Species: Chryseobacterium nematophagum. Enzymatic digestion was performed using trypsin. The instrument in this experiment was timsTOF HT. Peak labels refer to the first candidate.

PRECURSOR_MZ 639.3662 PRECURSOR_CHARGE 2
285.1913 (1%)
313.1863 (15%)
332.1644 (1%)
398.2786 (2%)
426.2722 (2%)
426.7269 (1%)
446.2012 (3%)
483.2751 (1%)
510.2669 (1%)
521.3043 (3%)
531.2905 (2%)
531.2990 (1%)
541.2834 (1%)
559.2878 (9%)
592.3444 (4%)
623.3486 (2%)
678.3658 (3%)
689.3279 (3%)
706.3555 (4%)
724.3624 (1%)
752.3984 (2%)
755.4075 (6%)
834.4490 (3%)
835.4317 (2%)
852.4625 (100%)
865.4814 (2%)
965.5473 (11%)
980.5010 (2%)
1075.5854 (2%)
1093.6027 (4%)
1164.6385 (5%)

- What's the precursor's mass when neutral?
  Take the m/z, subtract 1.00728, multiply what remains by 2, and you get 1276.718 Da.

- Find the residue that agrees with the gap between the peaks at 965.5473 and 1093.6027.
  The observed gap, 128.0554, agrees with the residue mass of glutamine (Q), 128.0586.

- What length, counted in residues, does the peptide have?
  It contains 11 residues.

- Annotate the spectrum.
  285.1913,a3
313.1863,b3
398.2786,a4
426.2722,b4
446.2012,int(PYAN)
483.2751,y8^2
521.3043,y4
559.2878,int(PYANL)
592.3444,y5
706.3555,int(PYANLF)
755.4075,y6
835.4317,y7-NH3
852.4625,y7
965.5473,y8
1093.6027,y9
1164.6385,y10

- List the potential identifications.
  IAQIPYANLFK 99%
Another precursor seems to contribute: LALDLEIATYR [z=2] - y4 510.2669, y5 623.3486, y7 865.4814, y8 980.5010